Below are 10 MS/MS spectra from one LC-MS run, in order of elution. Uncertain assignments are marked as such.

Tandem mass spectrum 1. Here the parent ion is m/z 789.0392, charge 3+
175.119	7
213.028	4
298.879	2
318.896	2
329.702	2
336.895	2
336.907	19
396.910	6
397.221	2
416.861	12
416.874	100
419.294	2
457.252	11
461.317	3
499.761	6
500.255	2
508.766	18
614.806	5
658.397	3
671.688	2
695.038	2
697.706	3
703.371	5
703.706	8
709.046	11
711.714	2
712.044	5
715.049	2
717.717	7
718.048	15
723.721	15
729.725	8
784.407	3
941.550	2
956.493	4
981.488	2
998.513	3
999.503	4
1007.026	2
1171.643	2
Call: [TMTpro]-RQS[Phospho]LTS[Phospho]PDSQSTRPANR
Est. probability: 0.75
Alternative assignments: [TMTpro]-RQS[Phospho]LT[Phospho]SPDSQSTRPANR, 0.05; something unlisted, 0.20
Positional isomers that this scan does not fully resolve.
Peaks accounted for, assuming the first:
mz,ion
175.119,y1
329.702,b3-H3PO4++
457.252,y4
461.317,b1
499.761,y9-H2O++
500.255,y9-NH3++
508.766,y9++
614.806,y11++
658.397,b3-H3PO4
784.407,y7-NH3
998.513,y9-H2O
999.503,y9-NH3

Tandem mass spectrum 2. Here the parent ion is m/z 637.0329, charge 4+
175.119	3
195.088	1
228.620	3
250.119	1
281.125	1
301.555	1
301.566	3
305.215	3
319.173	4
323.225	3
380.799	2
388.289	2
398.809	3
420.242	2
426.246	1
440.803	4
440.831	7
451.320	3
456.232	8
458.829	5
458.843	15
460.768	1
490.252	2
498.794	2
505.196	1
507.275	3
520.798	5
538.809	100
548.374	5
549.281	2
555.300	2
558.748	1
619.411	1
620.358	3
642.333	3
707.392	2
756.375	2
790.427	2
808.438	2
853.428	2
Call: [TMTpro]-DSLSTHTS[Phospho]PSQS[Phospho]PNSVHGSR
Est. probability: 0.50
Alternative assignments: [TMTpro]-DSLSTHT[Phospho]SPSQS[Phospho]PNSVHGSR, 0.15; [TMTpro]-DSLSTHTS[Phospho]PS[Phospho]QSPNSVHGSR, 0.10; [TMTpro]-DSLSTHT[Phospho]S[Phospho]PSQSPNSVHGSR, 0.10; something unlisted, 0.15
Positional isomers that this scan does not fully resolve.
Peaks accounted for, assuming the first:
mz,ion
175.119,y1
228.620,y4++
305.215,intact tag
319.173,y3
420.242,b1
456.232,y4
507.275,b2
555.300,y5
620.358,b3
642.333,y6
707.392,b4
756.375,y7
790.427,b5-H2O
808.438,b5
853.428,y8

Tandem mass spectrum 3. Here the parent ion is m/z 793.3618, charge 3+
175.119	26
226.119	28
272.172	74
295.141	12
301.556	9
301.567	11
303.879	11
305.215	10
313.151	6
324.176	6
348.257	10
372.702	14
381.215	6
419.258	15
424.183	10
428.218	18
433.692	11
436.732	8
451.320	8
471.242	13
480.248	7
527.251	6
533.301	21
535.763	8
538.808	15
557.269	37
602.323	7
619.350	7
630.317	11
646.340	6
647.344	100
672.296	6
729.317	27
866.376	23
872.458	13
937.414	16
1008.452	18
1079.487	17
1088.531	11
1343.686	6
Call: [TMTpro]-NNNPQSELAAAHGDSES[Phospho]PR
Est. probability: 0.95
Alternative assignments: [TMTpro]-NNNPQSELAAAHGDS[Phospho]ESPR, 0.05
Positional isomers that this scan does not fully resolve.
Peaks accounted for, assuming the first:
mz,ion
175.119,y1
226.119,int(PQ)
272.172,y2
295.141,int(PQS-H2O)
305.215,intact tag
313.151,int(PQS)
419.258,b1
433.692,y8-H3PO4++
533.301,b2
557.269,y5-H3PO4
619.350,a3
630.317,b3-NH3
647.344,b3
672.296,y6-H3PO4
729.317,y7-H3PO4
866.376,y16++
872.458,b5
937.414,y9-H3PO4
1008.452,y10-H3PO4
1079.487,y11-H3PO4
1088.531,b7
1343.686,b10

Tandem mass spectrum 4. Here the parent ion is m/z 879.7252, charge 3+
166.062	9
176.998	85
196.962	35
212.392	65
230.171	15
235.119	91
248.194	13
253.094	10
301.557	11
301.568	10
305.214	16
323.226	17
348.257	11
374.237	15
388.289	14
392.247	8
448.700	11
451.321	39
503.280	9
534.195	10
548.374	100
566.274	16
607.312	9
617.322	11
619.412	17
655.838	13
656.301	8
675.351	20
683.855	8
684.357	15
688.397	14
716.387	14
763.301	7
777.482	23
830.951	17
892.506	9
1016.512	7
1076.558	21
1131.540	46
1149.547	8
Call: [TMTpro]-S[Phospho]EGGVYHDPHS[Phospho]DDGTAPK[TMTpro]
Est. probability: 0.99
Peaks accounted for:
mz,ion
305.214,intact tag
451.321,y1
503.280,b2-H3PO4
548.374,y2
566.274,b8-H3PO4++
607.312,y9-H3PO4++
617.322,b4-H3PO4
619.412,y3
655.838,y10-H3PO4++
656.301,y9++
716.387,b5-H3PO4
777.482,y5
892.506,y6
1016.512,b7-H3PO4
1076.558,y8-H3PO4
1131.540,b8-H3PO4

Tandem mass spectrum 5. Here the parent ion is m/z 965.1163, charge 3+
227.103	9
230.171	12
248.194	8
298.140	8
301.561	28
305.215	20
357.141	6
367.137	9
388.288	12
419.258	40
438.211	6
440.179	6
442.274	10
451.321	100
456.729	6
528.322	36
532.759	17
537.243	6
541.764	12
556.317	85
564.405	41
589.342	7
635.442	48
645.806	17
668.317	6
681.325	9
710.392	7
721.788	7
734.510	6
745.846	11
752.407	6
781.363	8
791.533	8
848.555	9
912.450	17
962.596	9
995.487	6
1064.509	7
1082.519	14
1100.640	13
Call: [TMTpro]-NHPGSDTS[Phospho]PEAEASS[Phospho]GGGGVALK[TMTpro]
Est. probability: 0.50
Alternative assignments: [TMTpro]-NHPGSDTS[Phospho]PEAEAS[Phospho]SGGGGVALK[TMTpro], 0.35; [TMTpro]-NHPGSDT[Phospho]SPEAEASS[Phospho]GGGGVALK[TMTpro], 0.10; [TMTpro]-NHPGSDT[Phospho]SPEAEAS[Phospho]SGGGGVALK[TMTpro], 0.05
Positional isomers that this scan does not fully resolve.
Peaks accounted for, assuming the first:
mz,ion
227.103,int(PE)
298.140,int(PEA)
305.215,intact tag
357.141,int(PGSD)
419.258,b1
451.321,y1
456.729,b6++
528.322,a2
541.764,b8-H3PO4++
556.317,b2
564.405,y2
635.442,y3
710.392,b4
734.510,y4
791.533,y5
848.555,y6
912.450,b6
962.596,y8
995.487,b7-H2O
1082.519,b8-H3PO4

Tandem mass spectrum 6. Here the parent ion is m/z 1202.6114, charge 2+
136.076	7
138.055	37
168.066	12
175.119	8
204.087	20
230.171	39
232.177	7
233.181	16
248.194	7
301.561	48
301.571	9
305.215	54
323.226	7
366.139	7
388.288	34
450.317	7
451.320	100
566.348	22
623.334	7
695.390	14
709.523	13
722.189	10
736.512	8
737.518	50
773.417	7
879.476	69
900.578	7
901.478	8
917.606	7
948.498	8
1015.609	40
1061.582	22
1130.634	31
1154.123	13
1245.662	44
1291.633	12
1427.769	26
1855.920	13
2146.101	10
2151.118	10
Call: [TMTpro]-K[TMTpro]YDDDIS[Phospho]PSEDK[TMTpro]
Est. probability: 0.99
Peaks accounted for:
mz,ion
136.076,imm. Y
305.215,intact tag
451.320,y1
566.348,y2
695.390,y3
709.523,a1
737.518,b1
879.476,y5
900.578,b2
948.498,y6-H3PO4
1015.609,b3
1061.582,y7-H3PO4
1130.634,b4
1245.662,b5
1291.633,y9-H3PO4
1427.769,b7-H3PO4
1855.920,b11-H3PO4

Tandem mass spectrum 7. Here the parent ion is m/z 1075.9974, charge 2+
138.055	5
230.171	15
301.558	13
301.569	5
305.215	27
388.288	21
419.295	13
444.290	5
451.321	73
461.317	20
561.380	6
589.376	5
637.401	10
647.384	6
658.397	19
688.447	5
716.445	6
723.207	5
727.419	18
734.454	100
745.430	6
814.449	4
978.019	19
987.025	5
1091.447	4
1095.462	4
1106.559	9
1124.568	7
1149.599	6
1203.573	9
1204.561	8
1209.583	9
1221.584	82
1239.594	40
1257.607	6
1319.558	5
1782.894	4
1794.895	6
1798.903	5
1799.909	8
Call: [TMTpro]-RQS[Phospho]SS[Phospho]YEDPWK[TMTpro]
Est. probability: 0.30
Alternative assignments: [TMTpro]-RQS[Phospho]SSY[Phospho]EDPWK[TMTpro], 0.25; [TMTpro]-RQSS[Phospho]SY[Phospho]EDPWK[TMTpro], 0.15; [TMTpro]-RQSS[Phospho]S[Phospho]YEDPWK[TMTpro], 0.15; something unlisted, 0.15
Positional isomers that this scan does not fully resolve.
Peaks accounted for, assuming the first:
mz,ion
305.215,intact tag
451.321,y1
461.317,b1
561.380,a2
589.376,b2
637.401,y2
658.397,b3-H3PO4
716.445,y3-H2O
734.454,y3
745.430,b4-H3PO4
1124.568,y6-NH3
1319.558,b8-H3PO4

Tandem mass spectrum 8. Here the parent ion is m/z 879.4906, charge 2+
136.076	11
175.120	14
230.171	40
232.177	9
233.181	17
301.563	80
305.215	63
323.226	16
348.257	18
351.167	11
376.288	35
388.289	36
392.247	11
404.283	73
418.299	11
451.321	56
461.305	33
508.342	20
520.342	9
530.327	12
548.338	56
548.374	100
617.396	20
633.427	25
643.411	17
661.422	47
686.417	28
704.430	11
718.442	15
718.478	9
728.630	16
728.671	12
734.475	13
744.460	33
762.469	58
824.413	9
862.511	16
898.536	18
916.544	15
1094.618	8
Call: [TMTpro]-VGSLTPPSS[Phospho]PK[TMTpro]
Est. probability: 0.95
Peaks accounted for:
mz,ion
305.215,intact tag
376.288,a1
404.283,b1
451.321,y1
461.305,b2
520.342,a3
530.327,b3-H2O
548.338,b3
548.374,y2
617.396,y3-H3PO4
633.427,a4
643.411,b4-H2O
661.422,b4
704.430,y4-H3PO4
734.475,a5
744.460,b5-H2O
762.469,b5
898.536,y6-H3PO4

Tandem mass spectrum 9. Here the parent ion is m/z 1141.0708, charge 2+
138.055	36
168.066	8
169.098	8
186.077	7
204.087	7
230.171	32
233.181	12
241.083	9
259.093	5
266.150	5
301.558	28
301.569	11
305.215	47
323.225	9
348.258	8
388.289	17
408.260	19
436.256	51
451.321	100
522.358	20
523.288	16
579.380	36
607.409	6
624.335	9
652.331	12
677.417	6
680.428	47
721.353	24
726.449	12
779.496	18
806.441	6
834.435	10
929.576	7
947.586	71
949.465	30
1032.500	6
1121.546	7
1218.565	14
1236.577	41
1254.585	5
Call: [TMTpro]-MSES[Phospho]LDTADPAVTGAK[TMTpro]
Est. probability: 0.98
Peaks accounted for:
mz,ion
169.098,int(PA)
305.215,intact tag
408.260,a1
436.256,b1
451.321,y1
522.358,y2
523.288,b2
579.380,y3
624.335,a3
652.331,b3
680.428,y4
721.353,b4-H3PO4
779.496,y5
834.435,b5-H3PO4
929.576,y7-H2O
947.586,y7
949.465,b6-H3PO4
1121.546,b8-H3PO4
1236.577,b9-H3PO4

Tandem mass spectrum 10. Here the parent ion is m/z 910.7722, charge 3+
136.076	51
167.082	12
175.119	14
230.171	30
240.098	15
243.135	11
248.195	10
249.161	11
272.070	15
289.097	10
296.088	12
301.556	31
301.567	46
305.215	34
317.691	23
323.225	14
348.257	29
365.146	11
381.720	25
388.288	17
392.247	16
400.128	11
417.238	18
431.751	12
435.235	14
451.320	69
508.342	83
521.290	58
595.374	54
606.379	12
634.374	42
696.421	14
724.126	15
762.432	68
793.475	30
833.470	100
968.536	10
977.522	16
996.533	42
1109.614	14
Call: [+304.2071]-SELQAYIEQC[+58.0055]QDS[+79.9663]PTSGK[+304.2071]
Est. probability: 0.90
Peaks accounted for:
mz,ion
136.076,imm. Y
243.135,int(EL)
305.215,intact tag
392.247,b1
431.751,y6-H3PO4++
451.320,y1
508.342,y2
521.290,b2
595.374,y3
606.379,a3
634.374,b3
696.421,y4
762.432,b4
793.475,y5
833.470,b5
968.536,a6
977.522,y7-H3PO4
996.533,b6
1109.614,b7

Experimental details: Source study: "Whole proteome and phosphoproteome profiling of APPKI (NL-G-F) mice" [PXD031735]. Sampled organism(s): Mus musculus. Brains lysed, digested, labeled with 16 TMT tags and pooled; basic pH RP fractionation, 95% phosphopeptide enrichment and 5% whole proteome; nano-LC 2.5 h (proteome) or 4 h (phospho) gradient on Q Exactive HF. enzyme=trypsin. The mass spectrometer used was Q Exactive HF, with HCD as the fragmentation method.